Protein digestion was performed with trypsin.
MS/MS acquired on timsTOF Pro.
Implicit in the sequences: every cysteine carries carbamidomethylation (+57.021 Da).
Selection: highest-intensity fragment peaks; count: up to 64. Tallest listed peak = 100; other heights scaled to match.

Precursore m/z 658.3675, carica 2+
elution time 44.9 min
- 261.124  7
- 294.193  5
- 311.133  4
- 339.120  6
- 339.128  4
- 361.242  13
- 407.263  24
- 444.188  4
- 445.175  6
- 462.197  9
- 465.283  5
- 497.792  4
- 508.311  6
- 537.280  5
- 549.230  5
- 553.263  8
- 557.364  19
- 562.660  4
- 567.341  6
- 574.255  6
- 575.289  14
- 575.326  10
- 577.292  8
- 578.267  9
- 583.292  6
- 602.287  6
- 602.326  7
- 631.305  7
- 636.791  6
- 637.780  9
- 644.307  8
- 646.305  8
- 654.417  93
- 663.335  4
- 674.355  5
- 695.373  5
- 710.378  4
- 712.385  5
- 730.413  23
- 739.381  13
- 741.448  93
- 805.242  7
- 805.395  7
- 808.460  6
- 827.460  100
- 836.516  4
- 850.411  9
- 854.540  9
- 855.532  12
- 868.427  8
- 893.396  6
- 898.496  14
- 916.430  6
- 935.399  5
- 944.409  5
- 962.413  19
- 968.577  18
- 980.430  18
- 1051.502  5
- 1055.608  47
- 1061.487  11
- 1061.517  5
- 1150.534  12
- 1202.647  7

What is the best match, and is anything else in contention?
{"IM[Oxidation]SNISPPVITK": "99%"}

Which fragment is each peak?
261.124 [b2] | 361.242 [y3] | 407.263 [internal PPVI] | 444.188 [b4-H2O] | 445.175 [b4-NH3] | 462.197 [b4] | 508.311 [internal PPVIT] | 557.364 [y5] | 575.289 [b5] | 644.307 [b6-H2O] | 654.417 [y6] | 695.373 [b7-CH4SO] | 741.448 [y7] | 836.516 [y8-H2O] | 854.540 [y8] | 968.577 [y9] | 1055.608 [y10] | 1202.647 [y11]

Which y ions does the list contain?
y3, y5, y6, y7, y8, y9, y10 and y11.

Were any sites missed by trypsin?
No.

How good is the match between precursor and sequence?
m/z calculated: 658.3681. Resulting error: -1.0 ppm.

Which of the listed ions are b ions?
b2, b4 and b5.